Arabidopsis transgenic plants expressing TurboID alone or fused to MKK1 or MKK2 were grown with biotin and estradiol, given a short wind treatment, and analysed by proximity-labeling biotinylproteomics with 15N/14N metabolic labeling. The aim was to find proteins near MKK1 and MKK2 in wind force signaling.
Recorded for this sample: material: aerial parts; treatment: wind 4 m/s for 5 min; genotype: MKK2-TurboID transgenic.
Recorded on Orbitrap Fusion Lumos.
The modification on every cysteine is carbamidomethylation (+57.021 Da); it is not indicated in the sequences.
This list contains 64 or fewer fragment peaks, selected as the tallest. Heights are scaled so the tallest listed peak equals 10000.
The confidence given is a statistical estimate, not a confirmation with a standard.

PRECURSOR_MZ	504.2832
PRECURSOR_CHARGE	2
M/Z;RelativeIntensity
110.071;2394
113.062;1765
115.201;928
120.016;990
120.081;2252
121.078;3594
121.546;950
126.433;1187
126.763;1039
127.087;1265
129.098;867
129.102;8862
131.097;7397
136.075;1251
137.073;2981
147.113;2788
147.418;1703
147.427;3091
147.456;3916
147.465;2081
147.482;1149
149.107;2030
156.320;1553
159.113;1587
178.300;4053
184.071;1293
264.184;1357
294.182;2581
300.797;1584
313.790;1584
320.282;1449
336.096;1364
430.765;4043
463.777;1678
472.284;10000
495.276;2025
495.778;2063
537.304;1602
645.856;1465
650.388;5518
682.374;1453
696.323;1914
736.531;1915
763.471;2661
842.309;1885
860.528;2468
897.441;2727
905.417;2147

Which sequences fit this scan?
M[Oxidation]PIIDKFK
Confidence: 0.90
Next best: M[Oxidation]PIDKIFK 0.10

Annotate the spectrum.
- immonium F, 120.081
- y1-H2O, 129.102
- y1, 147.113
- y2, 294.182
- y7++, 430.765
- precursor-CH4SO++, 472.284
- precursor-H2O++, 495.276
- precursor-H2O++ M+1, 495.778
- y4, 537.304
- y5, 650.388
- y6, 763.471
- y7, 860.528

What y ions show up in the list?
y1, y2, y4, y5, y6 and y7.